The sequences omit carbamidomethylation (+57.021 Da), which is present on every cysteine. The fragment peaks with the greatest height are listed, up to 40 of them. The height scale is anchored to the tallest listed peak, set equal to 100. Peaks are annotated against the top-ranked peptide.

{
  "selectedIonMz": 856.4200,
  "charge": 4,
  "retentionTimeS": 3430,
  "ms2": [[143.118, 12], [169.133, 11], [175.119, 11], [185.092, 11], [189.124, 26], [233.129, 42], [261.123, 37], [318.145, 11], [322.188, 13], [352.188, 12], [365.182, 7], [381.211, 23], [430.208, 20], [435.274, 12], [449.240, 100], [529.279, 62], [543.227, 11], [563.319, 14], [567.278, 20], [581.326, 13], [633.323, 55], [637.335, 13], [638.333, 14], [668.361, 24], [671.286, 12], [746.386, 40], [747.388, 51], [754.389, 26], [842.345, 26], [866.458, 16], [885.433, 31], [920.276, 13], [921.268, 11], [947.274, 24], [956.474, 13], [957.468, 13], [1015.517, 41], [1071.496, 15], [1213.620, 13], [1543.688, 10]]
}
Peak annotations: 189.124 -> y2 +GL; 352.188 -> y3 +Y; 449.240 -> y4 +P; 633.323 -> y6 +PS; 1015.517 -> y10; 1213.620 -> y12 +PT; 529.279 -> b5; 754.389 -> b8 +PGA; 885.433 -> b9 +M; 956.474 -> b10 +A; 1071.496 -> b11 +D; 169.133 -> a2; 185.092 -> PS internal; 233.129 -> PY-CO internal; 261.123 -> PY internal; 318.145 -> PYG internal; 381.211 -> PSPV internal; 430.208 -> PFGQ internal; 543.227 -> PGAMAD internal; 567.278 -> PPSTPS internal
Best hit: VPFGQPGAMADQSAGQPSPVSLSPTPPSTPSPYGL
Assignment confidence: 0.90
Molecular formula: C152H232N38O50S; Mass error: +0.3 ppm; Share of listed intensity explained: 63%; Protein: Rho GTPase-activating protein 44 (ARHGAP44, Q17R89); Location: 658-692; Observed mass: 3421.651 Da; Residues whose order the peaks leave open: V1-Q5, P6-A8, Q12-S23, P24-T25, P26-T29, P30-S31, G34-L35

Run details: The biological source of the sample is Homo sapiens. Peptides were fragmented with HCD.